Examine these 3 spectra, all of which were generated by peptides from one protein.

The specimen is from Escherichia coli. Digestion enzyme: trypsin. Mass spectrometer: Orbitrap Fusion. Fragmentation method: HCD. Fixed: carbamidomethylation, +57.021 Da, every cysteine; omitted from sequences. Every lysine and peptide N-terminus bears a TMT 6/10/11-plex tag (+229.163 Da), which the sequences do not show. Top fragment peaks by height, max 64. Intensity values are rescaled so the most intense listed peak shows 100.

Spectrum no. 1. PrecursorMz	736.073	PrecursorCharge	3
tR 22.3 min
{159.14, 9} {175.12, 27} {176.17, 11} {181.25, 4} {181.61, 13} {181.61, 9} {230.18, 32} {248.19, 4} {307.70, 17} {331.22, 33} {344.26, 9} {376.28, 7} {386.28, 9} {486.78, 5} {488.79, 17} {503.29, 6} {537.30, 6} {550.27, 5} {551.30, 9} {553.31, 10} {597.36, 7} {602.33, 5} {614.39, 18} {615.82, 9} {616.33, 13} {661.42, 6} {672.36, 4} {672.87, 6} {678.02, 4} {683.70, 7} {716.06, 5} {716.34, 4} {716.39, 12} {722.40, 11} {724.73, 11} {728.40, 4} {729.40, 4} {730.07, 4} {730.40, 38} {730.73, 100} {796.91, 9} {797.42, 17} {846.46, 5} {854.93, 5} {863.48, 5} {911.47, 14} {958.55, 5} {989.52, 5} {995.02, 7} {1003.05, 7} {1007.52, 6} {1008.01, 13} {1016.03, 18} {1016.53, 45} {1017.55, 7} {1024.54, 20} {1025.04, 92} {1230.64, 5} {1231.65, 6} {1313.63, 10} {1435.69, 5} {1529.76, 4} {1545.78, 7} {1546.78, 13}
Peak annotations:
mz,ion
175.12,y1
307.70,b3^2+
331.22,y3^2+
386.28,b1
486.78,b6^2+
488.79,y6^2+
551.30,b7^2+
553.31,y7^2+
597.36,b3-17
614.39,b3
615.82,b8^2+
616.33,b8^2+ iso1
661.42,y3
672.36,b9^2+
672.87,b9^2+ iso1
722.40,y10-18^2+
728.40,b4-17
730.07,precursor-18^3+
730.40,precursor-17^3+
796.91,y11^2+
797.42,y11^2+ iso1
846.46,y5-17
863.48,y5
958.55,y6-18
1230.64,b8
1231.65,b8 iso1
1545.78,b11
1546.78,b11 iso1
Rank 1: RLDMLNEELSDKER
Conf.: 99%
Competing matches: -

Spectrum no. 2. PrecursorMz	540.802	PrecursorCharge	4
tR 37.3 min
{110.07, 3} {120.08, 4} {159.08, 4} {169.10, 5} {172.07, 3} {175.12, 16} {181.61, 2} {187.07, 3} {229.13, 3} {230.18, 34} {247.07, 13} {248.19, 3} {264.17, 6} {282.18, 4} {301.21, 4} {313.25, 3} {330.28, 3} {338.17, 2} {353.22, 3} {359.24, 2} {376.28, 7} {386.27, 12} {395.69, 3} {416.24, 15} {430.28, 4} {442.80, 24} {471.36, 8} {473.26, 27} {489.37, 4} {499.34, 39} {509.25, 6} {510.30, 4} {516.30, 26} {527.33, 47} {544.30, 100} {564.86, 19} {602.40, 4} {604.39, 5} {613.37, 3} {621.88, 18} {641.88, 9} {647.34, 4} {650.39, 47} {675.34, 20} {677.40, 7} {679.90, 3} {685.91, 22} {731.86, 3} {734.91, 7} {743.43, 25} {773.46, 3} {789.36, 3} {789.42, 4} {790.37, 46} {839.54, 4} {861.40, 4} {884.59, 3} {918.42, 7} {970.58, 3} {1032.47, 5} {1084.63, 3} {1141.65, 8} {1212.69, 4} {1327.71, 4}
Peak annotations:
mz,ion
159.08,internal DA-28
169.10,internal PA
172.07,internal GN
175.12,y1
187.07,internal DA
229.13,y2-17
247.07,internal MD
264.17,y5^2+
282.18,internal PAL
353.22,internal PALA
359.24,y3
416.24,b2
430.28,y4
442.80,y6^2+
473.26,b3
499.34,y7^2+
510.30,y5-17
516.30,a4
527.33,y5
544.30,b4
564.86,y8^2+
602.40,internal MLK
613.37,y9-17^2+
621.88,y9^2+
641.88,y10-17^2+
647.34,a5
650.39,y10^2+
675.34,b5
677.40,y11-17^2+
685.91,y11^2+
734.91,y12-17^2+
743.43,y12^2+
790.37,b6
861.40,b7
884.59,y6
918.42,b8
1032.47,b9
Rank 1: ADGAMDAGNMLKPALAR
Conf.: 99%
Competing matches: -

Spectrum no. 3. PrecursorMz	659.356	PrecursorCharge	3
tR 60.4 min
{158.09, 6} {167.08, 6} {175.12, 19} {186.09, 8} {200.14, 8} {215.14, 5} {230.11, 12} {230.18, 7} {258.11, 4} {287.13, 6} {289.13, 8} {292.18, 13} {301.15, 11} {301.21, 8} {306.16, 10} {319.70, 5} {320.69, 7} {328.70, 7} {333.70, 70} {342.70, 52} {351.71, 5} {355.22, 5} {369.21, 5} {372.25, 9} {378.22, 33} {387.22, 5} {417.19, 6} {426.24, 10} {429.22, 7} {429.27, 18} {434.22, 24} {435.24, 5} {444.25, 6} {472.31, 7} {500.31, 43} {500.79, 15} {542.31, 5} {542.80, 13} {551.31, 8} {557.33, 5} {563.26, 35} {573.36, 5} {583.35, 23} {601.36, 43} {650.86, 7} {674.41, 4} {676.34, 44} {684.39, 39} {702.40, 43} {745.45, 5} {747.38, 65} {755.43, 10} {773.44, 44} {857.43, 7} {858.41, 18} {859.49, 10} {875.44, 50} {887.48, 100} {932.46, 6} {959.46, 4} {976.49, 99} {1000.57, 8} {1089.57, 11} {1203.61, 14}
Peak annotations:
mz,ion
158.09,y1-17
175.12,y1
186.09,internal AN
215.14,internal IT
230.11,internal TQ
258.11,internal EQ
287.13,internal TAN
289.13,y2-17
301.15,internal TQA
306.16,y2
417.19,y3-17
429.22,y7-18^2+
434.22,y3
563.26,y4
583.35,b5-18
601.36,b5
676.34,y5
684.39,b6-18
702.40,b6
747.38,y6
755.43,b7-18
773.44,b7
857.43,y7-18
858.41,y7-17
859.49,a8
875.44,y7
887.48,b8
959.46,y8-17
976.49,y8
1000.57,b9
1089.57,y9
1203.61,y10
Rank 1: AAGATTANITQAIEQMR
Conf.: 99%
Competing matches: -

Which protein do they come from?
Chaperone protein ClpB (clpB, P63285).

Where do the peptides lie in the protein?
AAGATTANITQAIEQMR (128-144), ADGAMDAGNMLKPALAR (289-305), RLDMLNEELSDKER (440-453).

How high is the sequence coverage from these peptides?
48 of 857 amino acid residues (6%).